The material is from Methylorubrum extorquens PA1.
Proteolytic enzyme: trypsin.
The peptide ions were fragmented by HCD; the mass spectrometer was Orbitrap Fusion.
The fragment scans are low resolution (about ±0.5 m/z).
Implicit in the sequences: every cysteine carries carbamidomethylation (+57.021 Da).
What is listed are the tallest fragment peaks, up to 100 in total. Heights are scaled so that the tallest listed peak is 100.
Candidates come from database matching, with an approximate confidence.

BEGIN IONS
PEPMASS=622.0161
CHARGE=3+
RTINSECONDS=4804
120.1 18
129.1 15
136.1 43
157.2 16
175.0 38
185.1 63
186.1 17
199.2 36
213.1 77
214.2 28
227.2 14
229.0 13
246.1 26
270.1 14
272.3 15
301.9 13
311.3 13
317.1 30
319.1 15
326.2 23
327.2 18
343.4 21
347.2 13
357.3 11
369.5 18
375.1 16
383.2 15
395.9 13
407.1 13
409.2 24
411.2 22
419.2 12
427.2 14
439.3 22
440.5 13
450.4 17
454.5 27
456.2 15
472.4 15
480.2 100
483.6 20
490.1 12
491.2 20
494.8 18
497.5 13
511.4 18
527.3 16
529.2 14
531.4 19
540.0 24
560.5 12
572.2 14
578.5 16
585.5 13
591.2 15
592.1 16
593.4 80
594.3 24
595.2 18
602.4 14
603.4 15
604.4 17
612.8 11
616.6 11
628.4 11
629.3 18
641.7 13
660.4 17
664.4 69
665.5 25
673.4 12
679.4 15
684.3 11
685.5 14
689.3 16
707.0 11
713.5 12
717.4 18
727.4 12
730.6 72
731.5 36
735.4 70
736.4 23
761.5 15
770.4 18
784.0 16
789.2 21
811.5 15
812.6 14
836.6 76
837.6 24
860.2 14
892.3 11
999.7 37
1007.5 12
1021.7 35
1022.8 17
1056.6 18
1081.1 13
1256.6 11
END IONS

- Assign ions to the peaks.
  y1 175.0; y2 246.1; y3 317.1; y4 480.2; y5 593.4; y6 664.4; y7 735.4; y8 836.6; y9 999.7; y10 1056.6; y12^2+ 612.8; y15^2+ 713.5; b2 213.1; b3 326.2; b4 439.3; y7-18 717.4; a2 185.1; Imm-Y 136.1; y5 isotope 594.3; y6 isotope 665.5; y7 isotope 736.4; y8 isotope 837.6

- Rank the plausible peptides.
  1. LVIIGSGPAGYTAAIYAAR (confident, 99%)